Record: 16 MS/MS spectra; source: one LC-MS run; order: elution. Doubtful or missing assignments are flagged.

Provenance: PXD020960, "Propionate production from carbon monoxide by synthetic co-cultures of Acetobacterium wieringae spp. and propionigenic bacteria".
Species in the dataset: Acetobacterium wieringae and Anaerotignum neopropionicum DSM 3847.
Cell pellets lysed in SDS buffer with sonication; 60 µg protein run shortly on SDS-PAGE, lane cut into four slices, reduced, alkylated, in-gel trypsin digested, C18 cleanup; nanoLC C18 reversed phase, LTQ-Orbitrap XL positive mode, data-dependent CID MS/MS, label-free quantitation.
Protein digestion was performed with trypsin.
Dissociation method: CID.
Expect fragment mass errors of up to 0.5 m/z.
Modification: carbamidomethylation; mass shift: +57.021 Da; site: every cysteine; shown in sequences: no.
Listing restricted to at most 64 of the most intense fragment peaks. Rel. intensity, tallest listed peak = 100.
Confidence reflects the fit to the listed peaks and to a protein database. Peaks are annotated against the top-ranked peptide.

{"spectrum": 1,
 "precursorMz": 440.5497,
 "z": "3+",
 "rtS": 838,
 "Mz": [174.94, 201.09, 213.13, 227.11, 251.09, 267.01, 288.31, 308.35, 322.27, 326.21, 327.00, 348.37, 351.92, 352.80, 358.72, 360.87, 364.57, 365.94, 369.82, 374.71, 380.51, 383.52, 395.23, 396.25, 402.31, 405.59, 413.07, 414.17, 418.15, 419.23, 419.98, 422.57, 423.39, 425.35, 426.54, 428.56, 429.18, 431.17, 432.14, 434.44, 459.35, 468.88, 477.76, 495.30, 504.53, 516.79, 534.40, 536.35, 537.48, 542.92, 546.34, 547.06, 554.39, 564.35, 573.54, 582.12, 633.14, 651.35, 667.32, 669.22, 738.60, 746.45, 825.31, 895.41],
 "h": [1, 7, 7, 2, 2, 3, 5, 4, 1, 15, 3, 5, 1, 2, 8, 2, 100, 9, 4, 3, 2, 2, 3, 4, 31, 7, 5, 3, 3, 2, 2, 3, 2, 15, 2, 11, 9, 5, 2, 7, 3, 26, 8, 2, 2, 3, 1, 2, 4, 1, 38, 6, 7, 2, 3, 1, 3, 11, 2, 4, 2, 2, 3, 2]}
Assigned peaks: a(2) = 201.09; y(2) = 288.31; y(5)^2 or b(6)-18^2 = 326.21; y(9)^3 = 364.57; b(3) = 365.94; y(6)^2 = 369.82; y(10)^3 = 402.31; y(3) = 425.35; y(3)+i = 426.54; y(8)-18^2 = 468.88; y(8)^2 = 477.76; b(9)^2 = 516.79; y(9)^2 = 546.34; y(4) = 554.39; b(10)^2 = 573.54; y(5) = 651.35; b(6) = 669.22; y(7) = 825.31
Peptide call: DIHESSPEHLR - confident, 99%
Calculated mass: 1318.6266 Da
Stretches of unproven order: none

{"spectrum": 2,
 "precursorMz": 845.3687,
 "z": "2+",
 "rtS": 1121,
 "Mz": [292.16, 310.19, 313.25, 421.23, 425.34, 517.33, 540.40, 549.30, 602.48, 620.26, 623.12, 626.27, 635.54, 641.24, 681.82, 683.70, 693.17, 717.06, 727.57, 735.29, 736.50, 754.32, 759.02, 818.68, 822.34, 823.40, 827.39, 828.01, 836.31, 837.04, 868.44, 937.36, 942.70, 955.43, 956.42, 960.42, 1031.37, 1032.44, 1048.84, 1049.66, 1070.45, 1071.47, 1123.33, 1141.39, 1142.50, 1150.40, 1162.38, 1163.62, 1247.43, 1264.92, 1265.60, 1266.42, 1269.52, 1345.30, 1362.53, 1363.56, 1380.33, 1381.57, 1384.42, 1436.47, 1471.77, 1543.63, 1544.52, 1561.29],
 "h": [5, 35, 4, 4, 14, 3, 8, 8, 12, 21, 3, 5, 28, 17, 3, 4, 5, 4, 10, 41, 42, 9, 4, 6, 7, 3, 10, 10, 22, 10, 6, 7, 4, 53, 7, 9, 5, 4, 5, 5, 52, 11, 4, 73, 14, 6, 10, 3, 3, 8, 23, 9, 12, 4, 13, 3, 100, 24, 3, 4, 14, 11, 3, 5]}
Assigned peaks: y(2)-18 = 292.16; y(2) = 310.19; b(4) = 421.23; y(3) = 425.34; y(4) = 540.40; b(5) = 549.30; b(6) = 620.26; y(11)-18^2 = 626.27; y(11)^2 = 635.54; y(5) = 641.24; b(7) = 735.29; y(13)^2 = 736.50; y(6) = 754.32; b(8) = 822.34; b(8)+i = 823.40; precursor-18^2 = 836.31; y(7) = 868.44; y(8)-18 = 937.36; y(8) = 955.43; y(8)+i = 956.42; b(10)-18 = 1031.37; y(9) = 1070.45; y(9)+i = 1071.47; y(10) = 1141.39; y(10)+i = 1142.50; b(11) = 1150.40; b(12)-18 = 1247.43; b(12) = 1265.60; b(12)+i = 1266.42; y(11) = 1269.52; b(13)-18 = 1362.53; y(13) = 1471.77; b(14) = 1543.63; b(14)+i = 1544.52
Peptide call: SMSDKADSNLTDDYK - confident, 99%
Calculated mass: 1688.7199 Da
Stretches of unproven order: S1-M2, S3-D4

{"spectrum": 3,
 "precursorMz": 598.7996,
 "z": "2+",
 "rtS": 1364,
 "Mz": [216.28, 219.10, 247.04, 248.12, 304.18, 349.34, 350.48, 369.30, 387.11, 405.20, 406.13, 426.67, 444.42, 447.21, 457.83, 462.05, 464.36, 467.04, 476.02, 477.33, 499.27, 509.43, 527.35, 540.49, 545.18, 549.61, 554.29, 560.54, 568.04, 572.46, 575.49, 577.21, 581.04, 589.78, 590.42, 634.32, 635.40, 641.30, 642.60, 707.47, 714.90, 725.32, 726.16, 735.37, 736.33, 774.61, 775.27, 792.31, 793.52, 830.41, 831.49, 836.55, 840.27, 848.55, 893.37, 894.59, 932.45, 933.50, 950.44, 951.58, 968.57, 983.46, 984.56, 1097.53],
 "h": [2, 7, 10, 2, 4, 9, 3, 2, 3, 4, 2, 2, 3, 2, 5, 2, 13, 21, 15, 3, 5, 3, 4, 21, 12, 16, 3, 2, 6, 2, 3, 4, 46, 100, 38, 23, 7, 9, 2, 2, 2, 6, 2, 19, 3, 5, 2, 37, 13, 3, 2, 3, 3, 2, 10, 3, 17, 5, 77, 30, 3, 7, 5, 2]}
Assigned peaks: a(2) = 219.10; b(2) = 247.04; b(3) = 304.18; y(3) = 349.34; y(3)+i = 350.48; b(4)-18 = 387.11; b(4) = 405.20; y(4)-17 = 447.21; y(4) = 464.36; y(10)^2 = 476.02; y(11)-18^2 = 540.49; b(6)-18 = 545.18; y(11)^2 = 549.61; y(5) = 577.21; precursor-18^2 = 589.78; y(6) = 634.32; y(6)+i = 635.40; y(7) = 735.37; y(7)+i = 736.33; y(8)-17 = 775.27; y(8) = 792.31; b(9)-18 = 830.41; b(9)-18+i = 831.49; b(9) = 848.55; y(9) = 893.37; y(10)-18 = 932.45; y(10) = 950.44; y(10)+i = 951.58; y(11) = 1097.53
Peptide call: VFGTGTGLDSSR - confident, 99%
Calculated mass: 1195.5833 Da
Stretches of unproven order: S10-R12

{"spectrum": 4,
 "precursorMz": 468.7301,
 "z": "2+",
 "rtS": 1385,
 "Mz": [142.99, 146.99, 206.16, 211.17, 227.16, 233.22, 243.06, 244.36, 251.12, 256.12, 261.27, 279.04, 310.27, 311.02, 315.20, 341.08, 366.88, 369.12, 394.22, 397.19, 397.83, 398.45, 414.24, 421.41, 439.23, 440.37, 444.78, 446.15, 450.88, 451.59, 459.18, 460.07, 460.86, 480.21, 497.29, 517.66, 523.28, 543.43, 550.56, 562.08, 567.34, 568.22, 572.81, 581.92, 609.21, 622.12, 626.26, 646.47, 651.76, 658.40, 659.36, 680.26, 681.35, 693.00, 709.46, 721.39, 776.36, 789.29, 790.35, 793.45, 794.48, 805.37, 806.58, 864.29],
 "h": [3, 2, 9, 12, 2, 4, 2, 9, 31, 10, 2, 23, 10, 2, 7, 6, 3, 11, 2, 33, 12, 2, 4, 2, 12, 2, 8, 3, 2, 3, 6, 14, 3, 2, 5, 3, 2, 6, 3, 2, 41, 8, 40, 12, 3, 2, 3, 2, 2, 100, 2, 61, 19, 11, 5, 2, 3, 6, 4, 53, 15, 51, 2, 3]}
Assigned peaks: y(2)-17 = 227.16; y(2) = 244.36; a(2) = 251.12; b(2) = 279.04; y(3) = 315.20; b(3) = 394.22; y(4) = 414.24; y(5) = 543.43; b(5) = 622.12; y(6) = 658.40; y(6)+i = 659.36; y(7) = 805.37
Peptide call: MFDEVAPK - confident, 99%
Calculated mass: 935.4423 Da
Stretches of unproven order: P7-K8

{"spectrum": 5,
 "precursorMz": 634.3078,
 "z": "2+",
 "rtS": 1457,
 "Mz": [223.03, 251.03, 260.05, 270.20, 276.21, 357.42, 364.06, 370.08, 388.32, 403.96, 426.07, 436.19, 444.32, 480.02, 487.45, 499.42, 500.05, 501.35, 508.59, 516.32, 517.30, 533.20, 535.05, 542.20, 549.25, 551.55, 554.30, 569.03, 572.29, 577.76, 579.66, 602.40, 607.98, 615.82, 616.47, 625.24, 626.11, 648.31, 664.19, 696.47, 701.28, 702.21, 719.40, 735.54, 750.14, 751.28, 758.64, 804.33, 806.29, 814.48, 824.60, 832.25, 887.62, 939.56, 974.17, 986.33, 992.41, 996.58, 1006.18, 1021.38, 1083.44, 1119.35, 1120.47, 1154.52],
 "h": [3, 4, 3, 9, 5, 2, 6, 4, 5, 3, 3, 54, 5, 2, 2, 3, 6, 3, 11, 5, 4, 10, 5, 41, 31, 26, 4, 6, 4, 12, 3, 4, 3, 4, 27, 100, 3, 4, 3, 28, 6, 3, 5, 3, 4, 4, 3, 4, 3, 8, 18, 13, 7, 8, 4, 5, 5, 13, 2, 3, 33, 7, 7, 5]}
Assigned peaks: y(2) = 276.21; y(3) = 436.19; b(5) = 444.32; y(9)-18^2 = 533.20; y(9)^2 = 542.20; y(4) = 549.25; b(6)-18 = 554.30; b(6) = 572.29; y(10)^2 = 577.76; precursor-18^2 = 625.24; y(5) = 696.47; b(7)-18 = 701.28; b(7) = 719.40; b(8)-18 = 814.48; y(6) = 824.60; b(8) = 832.25; y(7) = 939.56; b(9) = 992.41; y(8) = 996.58; y(9) = 1083.44; y(10) = 1154.52
Peptide call: IASGDQFICTR - confident, 99%
Calculated mass: 1266.6027 Da
Stretches of unproven order: T10-R11

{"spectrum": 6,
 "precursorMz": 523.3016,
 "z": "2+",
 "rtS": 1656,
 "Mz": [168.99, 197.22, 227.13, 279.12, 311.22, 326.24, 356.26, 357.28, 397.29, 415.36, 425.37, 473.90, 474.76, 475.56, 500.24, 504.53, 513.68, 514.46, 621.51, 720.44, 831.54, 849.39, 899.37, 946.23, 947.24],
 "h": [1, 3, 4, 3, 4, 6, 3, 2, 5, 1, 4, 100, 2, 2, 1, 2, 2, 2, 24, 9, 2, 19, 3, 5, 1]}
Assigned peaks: b(2) = 197.22; y(5)^2 = 311.22; b(3) = 326.24; a(4) = 397.29; y(8)^2 = 473.90; b(5)-18 = 504.53; precursor-18^2 = 514.46; y(5) = 621.51; y(6) = 720.44; y(7)-18 = 831.54; y(7) = 849.39; b(8) = 899.37
Peptide call: VPEVPTYIK - confident, 99%
Calculated mass: 1044.5855 Da
Stretches of unproven order: P5-I8

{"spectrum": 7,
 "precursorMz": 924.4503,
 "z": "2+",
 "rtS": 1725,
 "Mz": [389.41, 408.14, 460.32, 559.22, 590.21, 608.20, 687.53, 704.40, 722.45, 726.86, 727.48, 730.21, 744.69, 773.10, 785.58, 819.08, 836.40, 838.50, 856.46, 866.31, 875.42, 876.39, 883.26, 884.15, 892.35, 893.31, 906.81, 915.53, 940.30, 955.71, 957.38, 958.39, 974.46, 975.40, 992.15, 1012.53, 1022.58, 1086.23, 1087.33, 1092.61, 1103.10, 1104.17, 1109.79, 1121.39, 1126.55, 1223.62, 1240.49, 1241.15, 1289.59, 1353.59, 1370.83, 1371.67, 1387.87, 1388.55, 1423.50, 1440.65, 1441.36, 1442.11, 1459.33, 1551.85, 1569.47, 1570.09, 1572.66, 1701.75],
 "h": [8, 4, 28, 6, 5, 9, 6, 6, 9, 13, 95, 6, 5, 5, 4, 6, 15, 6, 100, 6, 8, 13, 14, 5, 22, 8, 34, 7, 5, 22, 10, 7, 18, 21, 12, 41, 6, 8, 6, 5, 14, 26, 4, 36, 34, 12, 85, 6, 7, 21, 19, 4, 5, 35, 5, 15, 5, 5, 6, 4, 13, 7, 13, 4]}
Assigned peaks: y(3) = 389.41; b(3) = 408.14; y(4) = 460.32; y(5) = 559.22; b(5)-18 = 590.21; b(5) = 608.20; b(6)-18 = 704.40; b(6) = 722.45; y(7) = 727.48; y(15)^2 = 785.58; b(7)-17 = 819.08; b(7) = 836.40; y(8)-18 = 838.50; y(8) = 856.46; b(8)-18 = 875.42; b(8)-17 = 876.39; precursor-18^2 = 915.53; y(9) = 955.71; b(9)-18 = 974.46; b(9)-17 = 975.40; b(9) = 992.15; y(10) = 1012.53; b(10) = 1121.39; y(11) = 1126.55; y(12)-17 = 1223.62; y(12) = 1240.49; b(12) = 1289.59; y(13) = 1353.59; b(13) = 1388.55; y(14) = 1440.65; y(15)-18 = 1551.85; y(15) = 1569.47; b(15) = 1572.66; b(16) = 1701.75
Peptide call: MM(ox)ESINNGVEPAVALEK - leaning, 75%; M(ox)MESINNGVEPAVALEK - doubtful, 25%

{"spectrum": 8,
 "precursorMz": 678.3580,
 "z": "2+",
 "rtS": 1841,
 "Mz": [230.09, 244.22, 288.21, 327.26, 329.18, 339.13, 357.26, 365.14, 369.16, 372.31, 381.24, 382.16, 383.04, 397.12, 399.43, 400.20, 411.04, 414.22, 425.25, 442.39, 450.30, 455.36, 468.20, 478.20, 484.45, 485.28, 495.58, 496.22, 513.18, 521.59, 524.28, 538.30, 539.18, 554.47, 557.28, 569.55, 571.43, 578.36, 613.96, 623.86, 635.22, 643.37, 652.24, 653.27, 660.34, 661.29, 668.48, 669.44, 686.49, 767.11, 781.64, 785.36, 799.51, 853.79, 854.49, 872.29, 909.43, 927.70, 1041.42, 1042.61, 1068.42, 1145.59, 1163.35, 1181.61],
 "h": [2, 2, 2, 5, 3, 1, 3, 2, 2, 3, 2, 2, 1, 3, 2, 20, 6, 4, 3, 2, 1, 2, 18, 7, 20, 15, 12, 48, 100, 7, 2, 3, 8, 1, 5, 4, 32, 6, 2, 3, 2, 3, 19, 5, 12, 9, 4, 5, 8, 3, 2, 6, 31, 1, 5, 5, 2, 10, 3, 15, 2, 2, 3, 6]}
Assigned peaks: y(2) = 288.21; y(7)^2 = 400.20; y(4) = 484.45; b(5) = 557.28; y(5) = 571.43; y(10)^2 = 578.36; b(6)-18 = 652.24; b(6)-18+i = 653.27; y(6)-18 = 668.48; y(6) = 686.49; y(7)-18 = 781.64; b(7) = 785.36; y(7) = 799.51; b(8)-18 = 854.49; y(8) = 927.70; y(9) = 1042.61; b(11) = 1181.61
Peptide call: EALDQIDSPVIR - fairly confident, 90%
Calculated mass: 1354.7092 Da
Stretches of unproven order: E1-A2, P9-V10

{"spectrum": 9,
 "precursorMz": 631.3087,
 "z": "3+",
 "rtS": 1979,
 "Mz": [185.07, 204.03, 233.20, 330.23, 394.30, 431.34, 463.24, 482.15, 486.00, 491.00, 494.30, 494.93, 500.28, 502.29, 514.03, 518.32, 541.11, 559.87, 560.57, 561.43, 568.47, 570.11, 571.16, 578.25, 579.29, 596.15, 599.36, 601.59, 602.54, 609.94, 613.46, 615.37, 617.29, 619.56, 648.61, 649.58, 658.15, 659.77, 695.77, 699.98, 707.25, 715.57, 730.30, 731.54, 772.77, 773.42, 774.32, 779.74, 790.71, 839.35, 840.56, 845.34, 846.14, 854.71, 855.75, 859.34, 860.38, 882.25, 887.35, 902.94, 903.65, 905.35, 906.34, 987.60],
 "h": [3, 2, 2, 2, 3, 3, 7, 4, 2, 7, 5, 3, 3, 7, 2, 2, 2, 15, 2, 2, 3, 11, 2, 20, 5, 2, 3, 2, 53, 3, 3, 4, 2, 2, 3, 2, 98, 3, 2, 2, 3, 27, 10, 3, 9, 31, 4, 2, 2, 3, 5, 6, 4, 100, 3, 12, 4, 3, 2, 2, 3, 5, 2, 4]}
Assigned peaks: b(2) = 185.07; y(4) = 431.34; b(4) = 463.24; y(9)^2 = 494.30; y(5) = 502.29; y(10)^2 = 559.87; y(15)^3 = 570.11; b(5) = 578.25; b(5)+i = 579.29; y(16)^3 = 602.54; y(6) = 615.37; y(12)^2 = 658.15; y(13)^2 = 715.57; y(7) = 730.30; y(14)^2 = 772.77; y(15)^2 = 854.71; y(8) = 859.34; y(8)+i = 860.38; b(8) = 905.35; b(8)+i = 906.34; y(9) = 987.60
Peptide call: SPYDDPVMKEDIANLGK - confident, 99%
Calculated mass: 1890.9033 Da
Stretches of unproven order: P6-V7, N14-K17

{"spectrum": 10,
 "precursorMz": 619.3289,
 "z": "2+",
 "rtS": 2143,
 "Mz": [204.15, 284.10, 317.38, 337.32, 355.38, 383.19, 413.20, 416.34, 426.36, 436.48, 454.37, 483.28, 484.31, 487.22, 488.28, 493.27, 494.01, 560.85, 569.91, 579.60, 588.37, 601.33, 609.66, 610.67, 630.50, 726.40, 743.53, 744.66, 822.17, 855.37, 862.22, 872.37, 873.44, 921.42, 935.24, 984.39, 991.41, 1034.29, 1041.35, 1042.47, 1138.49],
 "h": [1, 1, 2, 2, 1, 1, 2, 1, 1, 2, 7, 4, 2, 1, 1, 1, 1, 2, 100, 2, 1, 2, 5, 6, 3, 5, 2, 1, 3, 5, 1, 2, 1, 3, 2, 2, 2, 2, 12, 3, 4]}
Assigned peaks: y(10)-18^2 = 560.85; y(10)^2 = 569.91; y(6) = 726.40; b(7) = 822.17; y(7) = 855.37; b(8) = 921.42; y(8) = 984.39; b(9) = 1034.29; y(9) = 1041.35; y(9)+i = 1042.47; y(10) = 1138.49
Peptide call: VPGEEFYVLGK - confident, 99%
Calculated mass: 1236.6390 Da
Stretches of unproven order: F6-Y7, G10-K11

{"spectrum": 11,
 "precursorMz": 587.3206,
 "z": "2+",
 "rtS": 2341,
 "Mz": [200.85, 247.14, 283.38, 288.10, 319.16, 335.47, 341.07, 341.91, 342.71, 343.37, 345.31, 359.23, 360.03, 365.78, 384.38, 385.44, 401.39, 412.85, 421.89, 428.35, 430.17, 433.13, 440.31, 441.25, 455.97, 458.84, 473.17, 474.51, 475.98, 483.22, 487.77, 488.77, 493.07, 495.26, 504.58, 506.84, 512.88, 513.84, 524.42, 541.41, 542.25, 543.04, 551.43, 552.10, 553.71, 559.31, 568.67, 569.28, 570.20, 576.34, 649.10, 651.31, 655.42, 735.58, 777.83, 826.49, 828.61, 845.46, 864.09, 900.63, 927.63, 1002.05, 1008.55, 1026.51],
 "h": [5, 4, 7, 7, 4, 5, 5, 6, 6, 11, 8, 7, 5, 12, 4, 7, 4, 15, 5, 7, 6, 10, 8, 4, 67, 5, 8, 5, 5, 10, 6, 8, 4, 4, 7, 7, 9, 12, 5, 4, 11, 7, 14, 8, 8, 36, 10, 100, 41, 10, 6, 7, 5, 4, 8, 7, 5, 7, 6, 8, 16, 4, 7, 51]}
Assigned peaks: y(2) = 247.14; b(6) = 473.17; y(8) = 845.46; b(10) = 927.63; b(11)-18 = 1008.55; b(11) = 1026.51
Peptide call: TVGAGSVIEIVE - fairly confident, 90%
Calculated mass: 1172.6289 Da
Stretches of unproven order: T1-A4, G5-S6, V7-I10

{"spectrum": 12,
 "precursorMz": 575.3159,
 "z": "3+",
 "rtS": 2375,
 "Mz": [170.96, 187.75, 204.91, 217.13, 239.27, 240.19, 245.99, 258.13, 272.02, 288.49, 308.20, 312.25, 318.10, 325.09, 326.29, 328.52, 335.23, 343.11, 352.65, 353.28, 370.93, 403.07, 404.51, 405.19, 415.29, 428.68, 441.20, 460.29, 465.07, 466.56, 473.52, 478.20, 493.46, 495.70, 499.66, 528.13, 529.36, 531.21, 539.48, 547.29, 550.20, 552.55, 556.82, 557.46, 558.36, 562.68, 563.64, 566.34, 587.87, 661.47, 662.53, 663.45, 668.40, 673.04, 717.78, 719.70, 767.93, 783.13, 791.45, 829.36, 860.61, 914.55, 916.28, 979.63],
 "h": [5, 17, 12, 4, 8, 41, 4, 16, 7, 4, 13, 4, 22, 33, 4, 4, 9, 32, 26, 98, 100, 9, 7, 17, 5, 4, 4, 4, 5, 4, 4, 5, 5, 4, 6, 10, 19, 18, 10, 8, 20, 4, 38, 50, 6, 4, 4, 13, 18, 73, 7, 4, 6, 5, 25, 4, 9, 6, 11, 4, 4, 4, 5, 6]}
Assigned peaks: y(2) = 312.25; b(4) = 403.07; y(9)^2 = 495.70; y(14)^3 = 528.13; y(10)^2 = 531.21; b(5) = 550.20; b(11)-18^2 = 557.46; b(11)^2 = 566.34; y(11)^2 = 587.87; y(12)^2 = 661.47; y(13)^2 = 717.78; y(14)^2 = 791.45
Peptide call: AAFIFIAPNADPAIHR - fairly confident, 90%
Calculated mass: 1722.9206 Da
Stretches of unproven order: P8-D11, P12-I14, H15-R16

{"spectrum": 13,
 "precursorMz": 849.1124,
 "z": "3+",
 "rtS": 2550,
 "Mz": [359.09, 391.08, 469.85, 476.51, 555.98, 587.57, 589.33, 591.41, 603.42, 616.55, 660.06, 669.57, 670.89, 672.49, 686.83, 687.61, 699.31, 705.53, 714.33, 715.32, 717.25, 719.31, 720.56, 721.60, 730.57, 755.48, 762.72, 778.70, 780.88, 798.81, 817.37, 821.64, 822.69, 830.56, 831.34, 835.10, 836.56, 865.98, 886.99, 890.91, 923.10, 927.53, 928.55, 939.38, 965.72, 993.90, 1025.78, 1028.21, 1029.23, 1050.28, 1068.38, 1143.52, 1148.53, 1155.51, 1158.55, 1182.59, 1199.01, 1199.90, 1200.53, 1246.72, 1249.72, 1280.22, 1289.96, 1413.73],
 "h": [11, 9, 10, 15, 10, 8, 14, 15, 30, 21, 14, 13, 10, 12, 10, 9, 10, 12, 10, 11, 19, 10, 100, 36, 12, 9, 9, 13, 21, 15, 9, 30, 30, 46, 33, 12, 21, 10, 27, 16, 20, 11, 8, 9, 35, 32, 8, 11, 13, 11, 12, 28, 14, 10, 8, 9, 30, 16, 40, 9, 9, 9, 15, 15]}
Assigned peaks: y(6) = 616.55; b(16)^2 or y(14)-18^2 = 730.57; b(17)^2 = 780.88; b(18)-18^2 = 821.64; b(18)^2 = 830.56; b(19)^2 = 865.98; b(21)^2 = 965.72; b(22)^2 = 993.90; b(25)^2 = 1143.52; b(26)^2 = 1200.53
Peptide call: IIGGIGVSGGSVAEDM(ox)TVAQAGLDALK - doubtful, 30%; IIGGIGVSGGSVAEDM(ox)TVAQAGLDAIK - doubtful, 30%

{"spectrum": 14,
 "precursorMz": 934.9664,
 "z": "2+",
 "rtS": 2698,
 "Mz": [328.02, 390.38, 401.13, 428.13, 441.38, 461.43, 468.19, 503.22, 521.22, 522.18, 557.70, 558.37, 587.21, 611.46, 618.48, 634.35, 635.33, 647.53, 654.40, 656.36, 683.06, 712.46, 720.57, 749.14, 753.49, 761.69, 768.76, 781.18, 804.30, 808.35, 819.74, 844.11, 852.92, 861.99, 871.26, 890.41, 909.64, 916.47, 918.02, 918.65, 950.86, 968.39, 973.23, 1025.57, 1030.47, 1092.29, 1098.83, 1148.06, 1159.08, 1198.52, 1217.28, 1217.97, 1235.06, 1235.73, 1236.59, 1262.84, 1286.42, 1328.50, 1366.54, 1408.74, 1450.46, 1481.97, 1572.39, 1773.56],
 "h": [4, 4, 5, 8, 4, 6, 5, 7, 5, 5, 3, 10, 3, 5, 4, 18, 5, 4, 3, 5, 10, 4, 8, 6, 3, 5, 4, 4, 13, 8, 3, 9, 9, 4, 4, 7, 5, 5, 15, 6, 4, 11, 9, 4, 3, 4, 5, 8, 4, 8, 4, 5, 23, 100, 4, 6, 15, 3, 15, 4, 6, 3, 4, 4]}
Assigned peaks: b(4) = 503.22; y(12)^2 = 618.48; b(5) = 634.35; b(5)+i = 635.33; b(7) = 844.11; y(9) = 968.39; y(10) = 1025.57; b(9) = 1030.47; y(12) = 1235.73; y(12)+i = 1236.59; y(13) = 1366.54; b(13) = 1408.74
Peptide call: FIELMPLGESSGFAENK - fairly confident, 90%
Calculated mass: 1867.9026 Da
Stretches of unproven order: F1-L4, P6-L7, S10-F13, A14-K17

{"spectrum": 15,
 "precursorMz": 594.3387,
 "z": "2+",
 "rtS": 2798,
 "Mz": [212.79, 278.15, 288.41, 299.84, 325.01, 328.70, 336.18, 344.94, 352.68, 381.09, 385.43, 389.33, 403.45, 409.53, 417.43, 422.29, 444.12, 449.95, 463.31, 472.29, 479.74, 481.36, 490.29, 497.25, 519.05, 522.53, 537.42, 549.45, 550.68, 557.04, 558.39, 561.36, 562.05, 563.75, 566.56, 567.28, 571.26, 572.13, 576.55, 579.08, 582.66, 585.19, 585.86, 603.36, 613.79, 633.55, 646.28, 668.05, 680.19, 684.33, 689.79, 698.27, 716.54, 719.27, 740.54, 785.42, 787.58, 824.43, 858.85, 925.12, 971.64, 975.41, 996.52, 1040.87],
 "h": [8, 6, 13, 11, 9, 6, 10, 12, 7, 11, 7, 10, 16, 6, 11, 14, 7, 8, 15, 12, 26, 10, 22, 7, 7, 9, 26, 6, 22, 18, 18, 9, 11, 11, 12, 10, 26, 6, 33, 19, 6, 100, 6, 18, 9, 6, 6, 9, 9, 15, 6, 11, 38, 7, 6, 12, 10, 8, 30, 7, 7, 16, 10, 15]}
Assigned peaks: y(2) = 288.41; y(3) = 403.45; b(5) = 472.29; y(4) = 490.29; b(6)-18 = 567.28; y(5) = 603.36; y(6) = 716.54; b(8) = 785.42; y(7) = 787.58; y(8) = 858.85; y(9) = 971.64
Peptide call: TDLAAIISDIR - confident, 99%
Calculated mass: 1186.6558 Da
Stretches of unproven order: T1-D2, I10-R11

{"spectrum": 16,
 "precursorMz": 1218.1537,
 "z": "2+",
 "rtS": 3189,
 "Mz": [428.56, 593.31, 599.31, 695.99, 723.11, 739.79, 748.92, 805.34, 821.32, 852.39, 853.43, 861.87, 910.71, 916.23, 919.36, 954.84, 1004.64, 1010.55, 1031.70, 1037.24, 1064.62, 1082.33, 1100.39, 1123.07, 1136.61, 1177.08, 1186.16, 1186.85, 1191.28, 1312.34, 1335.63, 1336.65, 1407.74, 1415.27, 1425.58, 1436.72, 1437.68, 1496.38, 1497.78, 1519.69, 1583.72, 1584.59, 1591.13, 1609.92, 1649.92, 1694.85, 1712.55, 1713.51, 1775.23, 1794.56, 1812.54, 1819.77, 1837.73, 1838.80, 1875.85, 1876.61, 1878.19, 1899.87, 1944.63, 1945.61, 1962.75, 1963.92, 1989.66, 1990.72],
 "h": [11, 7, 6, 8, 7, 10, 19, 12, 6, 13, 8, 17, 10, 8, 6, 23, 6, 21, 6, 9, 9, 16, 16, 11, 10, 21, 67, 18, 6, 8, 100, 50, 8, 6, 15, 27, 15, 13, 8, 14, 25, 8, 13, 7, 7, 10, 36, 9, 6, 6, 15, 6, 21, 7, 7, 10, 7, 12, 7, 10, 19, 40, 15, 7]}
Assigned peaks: b(6) = 723.11; b(7) = 852.39; b(7)+i = 853.43; y(10) = 1010.55; y(19)^2 = 1031.70; b(9)-18 = 1082.33; b(9) = 1100.39; y(21)^2 = 1136.61; b(11) = 1312.34; y(13) = 1335.63; y(13)+i = 1336.65; b(12) = 1425.58; y(14) = 1436.72; y(14)+i = 1437.68; b(13) = 1496.38; y(15) = 1583.72; y(15)+i = 1584.59; y(16)-18 or a(15) = 1694.85; y(16) = 1712.55; y(16)+i = 1713.51; b(16)-18 = 1819.77; b(16) = 1837.73; b(16)+i = 1838.80; y(17) = 1875.85; y(18) = 1962.75; b(18)-18 = 1989.66; b(18)-18+i = 1990.72
Peptide call: YPLVSYEM(ox)TPDIALLDAVIPAK - fairly confident, 90%
Calculated mass: 2434.2706 Da
Stretches of unproven order: P2-L3, P10-D11, L14-D16, A17-K22